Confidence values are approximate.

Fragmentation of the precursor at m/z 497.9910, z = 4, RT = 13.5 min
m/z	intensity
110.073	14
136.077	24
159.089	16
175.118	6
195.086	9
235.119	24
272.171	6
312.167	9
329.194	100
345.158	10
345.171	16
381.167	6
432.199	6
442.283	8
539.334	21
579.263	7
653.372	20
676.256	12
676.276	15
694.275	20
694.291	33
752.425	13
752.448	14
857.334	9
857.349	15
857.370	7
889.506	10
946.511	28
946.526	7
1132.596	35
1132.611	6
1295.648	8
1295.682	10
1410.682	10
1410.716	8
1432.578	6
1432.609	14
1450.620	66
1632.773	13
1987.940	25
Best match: HPQSEDYWGHVNPIGPR [near certain]
Modified residues: none | Elemental formula: C89H125N27O26 | Mass error: +3.0 ppm | Cleavages seen: 13 of 16 | Protein: UDP-glucuronic acid decarboxylase 1 (UXS1, Q8NBZ7) | Protein positions: 212-228 | Order not shown by the fragments: H1-P2, Q3-E5
What each peak is: 110.073: Imm-H; 136.077: Imm-Y; 159.089: Imm-W; 175.118: y1; 195.086: int. GH; 235.119: b2; 272.171: y2; 312.167: y3-NH3; 329.194: y3; 345.171: b3-H2O; 381.167: int. WGH; 432.199: b4-H2O; 442.283: y4; 539.334: y5; 579.263: b5; 653.372: y6; 676.276: b6-H2O; 694.275: b6; 752.448: y7; 857.349: b7; 889.506: y8; 946.526: y9; 1132.596: y10; 1295.648: y11; 1410.682: y12; 1432.609: b12-H2O; 1450.620: b12

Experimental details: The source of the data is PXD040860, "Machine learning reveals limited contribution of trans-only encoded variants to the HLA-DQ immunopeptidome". organism=Homo sapiens. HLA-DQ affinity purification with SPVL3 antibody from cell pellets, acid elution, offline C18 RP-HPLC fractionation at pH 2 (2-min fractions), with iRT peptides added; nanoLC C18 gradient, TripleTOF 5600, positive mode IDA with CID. Experimental condition: run type: fraction series; strain: IHW09090; material: HLA-homozygous B lymphoblastoid cells; medium: RPMI with 15% fetal bovine serum and sodium pyruvate; extract: HLA-DQ-bound peptides (SPVL3 antibody affinity eluate); fraction: RP-HPLC fraction 22. No protease was used to prepare these peptides. The spectra were recorded on TripleTOF 5600.